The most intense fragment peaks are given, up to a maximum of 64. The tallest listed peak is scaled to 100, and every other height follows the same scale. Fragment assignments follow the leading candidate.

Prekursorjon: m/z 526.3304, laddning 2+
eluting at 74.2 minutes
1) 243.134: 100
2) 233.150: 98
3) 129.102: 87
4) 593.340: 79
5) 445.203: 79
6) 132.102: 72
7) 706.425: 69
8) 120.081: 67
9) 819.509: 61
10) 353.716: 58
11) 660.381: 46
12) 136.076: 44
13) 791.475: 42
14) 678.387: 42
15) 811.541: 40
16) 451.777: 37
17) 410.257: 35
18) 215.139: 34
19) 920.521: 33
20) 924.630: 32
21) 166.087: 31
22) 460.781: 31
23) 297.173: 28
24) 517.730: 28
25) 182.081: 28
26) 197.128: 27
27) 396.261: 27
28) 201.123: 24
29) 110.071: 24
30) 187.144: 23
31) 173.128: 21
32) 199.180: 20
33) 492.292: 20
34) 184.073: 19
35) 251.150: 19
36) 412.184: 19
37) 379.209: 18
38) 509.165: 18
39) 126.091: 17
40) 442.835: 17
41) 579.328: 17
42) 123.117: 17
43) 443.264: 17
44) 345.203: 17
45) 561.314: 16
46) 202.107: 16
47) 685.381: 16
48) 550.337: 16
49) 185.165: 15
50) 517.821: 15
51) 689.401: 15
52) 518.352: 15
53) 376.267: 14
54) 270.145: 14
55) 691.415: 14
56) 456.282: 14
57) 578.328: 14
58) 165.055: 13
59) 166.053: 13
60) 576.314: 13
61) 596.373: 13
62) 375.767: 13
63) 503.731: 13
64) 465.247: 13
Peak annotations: 132.102 y(1) +L, 233.150 y(2) +T, 596.373 y(5) +HLL, 456.282 b(4), 593.340 b(5) +H, 297.173 b(5)++, 706.425 b(6) +L, 353.716 b(6)++, 819.509 b(7) +L, 410.257 b(7)++, 460.781 b(8)++ +T, 215.139 y(2)-H2O, 576.314 b(5)-NH3, 689.401 b(6)-NH3, 345.203 b(6)-NH3++, 451.777 b(8)-H2O++, 517.821 parent-NH3++, 465.247 internal-DLVH, 110.071 imm. H
Possible sequences:
- KDLVHLLTL (99%)
Theoretical neutral mass: 1050.6437 Da | Precursor mass error: +2.4 ppm | Share of listed intensity explained: 37% | Protein match: RAS guanyl-releasing protein 1 (RASGRP1, O95267) | Position in protein: 407-415 | Protein's organism: Homo sapiens | Precursor neutral mass: 1050.646 Da | Stretches of unproven order: K1-V4

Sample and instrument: The sample was prepared from Homo sapiens. Sample details: extract: HLA-I bound peptides (immunoprecipitation). No protease was used to prepare these peptides. Data were collected with HCD fragmentation on Orbitrap Fusion Lumos.